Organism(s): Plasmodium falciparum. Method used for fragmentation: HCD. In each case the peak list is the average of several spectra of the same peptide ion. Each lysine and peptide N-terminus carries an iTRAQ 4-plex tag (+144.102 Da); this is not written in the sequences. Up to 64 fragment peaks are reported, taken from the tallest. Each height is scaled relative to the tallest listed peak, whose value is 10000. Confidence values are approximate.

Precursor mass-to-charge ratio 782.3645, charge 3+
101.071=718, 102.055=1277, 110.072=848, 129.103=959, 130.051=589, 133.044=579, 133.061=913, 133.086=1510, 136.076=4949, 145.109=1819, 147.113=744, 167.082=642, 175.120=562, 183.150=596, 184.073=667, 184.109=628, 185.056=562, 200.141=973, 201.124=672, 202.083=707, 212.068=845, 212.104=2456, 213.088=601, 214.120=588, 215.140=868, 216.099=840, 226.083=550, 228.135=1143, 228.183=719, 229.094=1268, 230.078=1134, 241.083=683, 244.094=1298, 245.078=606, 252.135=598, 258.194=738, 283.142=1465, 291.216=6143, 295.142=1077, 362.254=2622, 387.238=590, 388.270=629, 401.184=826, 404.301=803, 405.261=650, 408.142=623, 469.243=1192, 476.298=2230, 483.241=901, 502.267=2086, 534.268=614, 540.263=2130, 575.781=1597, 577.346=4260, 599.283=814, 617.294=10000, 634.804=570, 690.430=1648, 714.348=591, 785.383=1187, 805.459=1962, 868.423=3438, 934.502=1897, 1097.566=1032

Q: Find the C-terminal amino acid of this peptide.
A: Lysine (K).

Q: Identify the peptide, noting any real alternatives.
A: LEDDPAT[+79.9663]PNAYEDITNAK - very high, 99%

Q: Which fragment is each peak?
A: imm(E) 102.055, imm(Y) 136.076, tag ion 145.109, internal PN-CO 184.109, internal PN 212.104, internal DP 213.088, internal IT 215.140, internal TN 216.099, internal ED 245.078, b1 258.194, internal PNA 283.142, y1 291.216, y2 362.254, b2 387.238, internal YED 408.142, y3 476.298, b3 502.267, y4 577.346, b4-H2O 599.283, b4 617.294, y5 690.430, b5 714.348, b6 785.383, y6 805.459, b7-H3PO4 868.423, y7 934.502, y8 1097.566

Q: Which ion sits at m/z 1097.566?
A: That's y8 at m/z 1097.566, in other words the last 8 residues (YEDITNAK), charge 1+.

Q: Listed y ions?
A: y1, y2, y3, y4, y5, y6, y7 and y8.

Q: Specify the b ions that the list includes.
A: b1, b2, b3, b4, b5 and b6.